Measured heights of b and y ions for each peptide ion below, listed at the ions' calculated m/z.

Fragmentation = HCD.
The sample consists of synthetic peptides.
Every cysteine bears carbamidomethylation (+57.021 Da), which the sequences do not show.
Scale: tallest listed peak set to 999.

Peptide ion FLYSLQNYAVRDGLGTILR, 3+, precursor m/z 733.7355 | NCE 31
[175.119,30] "y1"
[261.160,230] "b2"
[424.223,30] "b3"
[500.799,30] "y9^2"
[511.255,20] "b4"
[550.333,20] "y10^2"
[559.356,30] "y5"
[585.851,50] "y11^2"
[667.383,50] "y12^2"
[724.404,170] "y13^2"
[729.462,70] "y7"
[788.434,290] "y14^2"
[844.489,20] "y8"
[844.976,220] "y15^2"
[888.492,589] "y16^2"
[970.023,999] "y17^2"
[1026.565,60] "y18^2"

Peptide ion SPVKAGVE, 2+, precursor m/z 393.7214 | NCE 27
[148.060,260] "y1"
[185.092,160] "b2"
[247.129,20] "y2"
[284.160,40] "b3"
[320.195,20] "b7^2"
[350.205,999] "y7^2"
[375.187,30] "y4"
[412.255,10] "b4"
[483.293,20] "b5"
[503.282,180] "y5"
[540.314,40] "b6"
[602.351,420] "y6"
[639.382,160] "b7"
[699.404,70] "y7"

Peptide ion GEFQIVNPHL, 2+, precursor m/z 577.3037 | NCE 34
[187.071,270] "b2"
[269.161,599] "y2"
[334.140,140] "b3"
[366.214,999] "y3"
[480.257,220] "y4"
[484.272,10] "y8^2"
[575.282,30] "b5"
[579.325,470] "y5"
[692.409,470] "y6"
[820.468,100] "y7"
[967.536,50] "y8"

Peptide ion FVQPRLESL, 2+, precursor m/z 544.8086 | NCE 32
[132.102,70] "y1"
[247.144,170] "b2"
[375.203,50] "b3"
[617.362,30] "y5"
[628.357,10] "b5"
[714.414,999] "y6"
[842.473,739] "y7"
[870.483,80] "b7"
[941.541,80] "y8"
[957.515,30] "b8"

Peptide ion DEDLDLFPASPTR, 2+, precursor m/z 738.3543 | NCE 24
[175.119,10] "y1"
[245.077,80] "b2"
[360.104,260] "b3"
[373.219,80] "y3"
[460.251,40] "y4"
[473.188,90] "b4"
[531.289,20] "y5"
[588.215,160] "b5"
[628.341,999] "y6"
[701.299,160] "b6"
[775.410,400] "y7"
[848.367,160] "b7"
[888.494,160] "y8"
[1003.521,220] "y9"
[1116.605,40] "y10"
[1231.632,40] "y11"

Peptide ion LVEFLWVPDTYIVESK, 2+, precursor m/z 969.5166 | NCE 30
[147.113,10] "y1"
[213.160,320] "b2"
[234.145,90] "y2"
[342.202,360] "b3"
[363.187,60] "y3"
[462.256,180] "y4"
[489.271,230] "b4"
[575.340,100] "y5"
[602.355,110] "b5"
[738.403,60] "y6"
[788.434,150] "b6"
[839.451,110] "y7"
[887.503,50] "b7"
[954.478,10] "y8"
[1051.531,999] "y9"
[1150.599,300] "y10"
[1336.678,270] "y11"
[1449.762,70] "y12"
[1596.831,10] "y13"

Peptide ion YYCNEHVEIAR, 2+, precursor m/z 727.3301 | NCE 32
[175.119,210] "y1"
[246.156,150] "y2"
[327.134,170] "b2"
[359.240,200] "y3"
[362.709,90] "y6^2"
[484.251,70] "y8^2"
[487.165,130] "b3"
[488.283,390] "y4"
[564.267,999] "y9^2"
[587.351,430] "y5"
[645.798,729] "y10^2"
[724.410,699] "y6"
[730.250,50] "b5"
[853.453,290] "y7"
[867.309,150] "b6"
[966.377,50] "b7"
[967.496,599] "y8"
[1095.420,120] "b8"
[1127.526,889] "y9"
[1208.504,40] "b9"
[1290.590,90] "y10"

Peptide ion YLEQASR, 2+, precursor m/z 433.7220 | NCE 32
[175.119,80] "y1"
[262.151,60] "y2"
[277.155,100] "b2"
[333.188,110] "y3"
[461.247,310] "y4"
[590.289,999] "y5"
[703.373,340] "y6"

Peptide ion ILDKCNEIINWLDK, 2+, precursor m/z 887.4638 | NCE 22
[147.113,196] "y1"
[227.175,36] "b2"
[262.140,196] "y2"
[342.202,54] "b3"
[375.224,268] "y3"
[470.297,196] "b4"
[561.303,196] "y4"
[630.328,143] "b5"
[675.346,428] "y5"
[700.356,143] "b11^2"
[716.866,482] "y11^2"
[744.371,36] "b6"
[756.898,36] "b12^2"
[774.380,999] "y12^2"
[788.430,285] "y6"
[814.411,232] "b13^2"
[830.922,178] "y13^2"
[873.413,303] "b7"
[901.514,232] "y7"
[986.498,214] "b8"
[1030.557,71] "y8"
[1099.582,321] "b9"
[1144.600,178] "y9"
[1213.625,71] "b10"
[1304.630,321] "y10"
[1399.704,143] "b11"
[1547.752,36] "y12"
[1627.815,71] "b13"

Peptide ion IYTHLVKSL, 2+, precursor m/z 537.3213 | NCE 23
[132.102,330] "y1"
[219.134,699] "y2"
[277.155,689] "b2"
[347.229,230] "y3"
[399.248,659] "y7^2"
[446.297,230] "y4"
[471.774,999] "b8^2"
[480.779,659] "y8^2"
[628.345,220] "b5"
[727.414,699] "b6"
[797.488,719] "y7"
[855.509,300] "b7"

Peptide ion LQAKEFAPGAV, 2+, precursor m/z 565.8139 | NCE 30
[118.086,220] "y1"
[189.123,210] "y2"
[242.150,330] "b2"
[246.145,40] "y3"
[313.187,100] "b3"
[343.198,999] "y4"
[394.719,30] "b7^2"
[414.235,90] "y5"
[441.282,50] "b4"
[443.245,50] "b8^2"
[471.756,160] "b9^2"
[507.274,80] "b10^2"
[570.325,60] "b5"
[717.393,60] "b6"
[788.430,579] "b7"
[818.441,50] "y8"
[889.478,270] "y9"
[942.504,200] "b9"
[1013.541,130] "b10"
[1017.536,30] "y10"

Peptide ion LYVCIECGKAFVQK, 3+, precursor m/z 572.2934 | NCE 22
[277.155,290] "b2"
[376.223,40] "b3"
[469.250,20] "y8^2"
[533.771,30] "y9^2"
[590.313,70] "y10^2"
[670.328,390] "y11^2"
[671.320,120] "b11^2"
[719.863,999] "y12^2"
[720.854,370] "b12^2"
[801.394,170] "y13^2"

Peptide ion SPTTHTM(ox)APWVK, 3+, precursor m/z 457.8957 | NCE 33
[147.113,999] "y1"
[185.092,420] "b2"
[246.181,370] "y2"
[262.627,40] "b5^2"
[265.160,70] "y4^2"
[313.151,20] "b6^2"
[386.668,20] "b7^2"
[424.720,80] "y7^2"
[432.261,110] "y3"
[470.713,50] "b9^2"
[493.250,519] "y8^2"
[524.246,90] "b5"
[529.313,549] "y4"
[543.774,190] "y9^2"
[594.298,599] "y10^2"
[600.350,300] "y5"
[625.294,30] "b6"
[642.824,140] "y11^2"
[747.386,190] "y6"
[772.329,30] "b7"
[843.367,90] "b8"
[848.433,330] "y7"
[985.492,80] "y8"
[1126.499,20] "b10"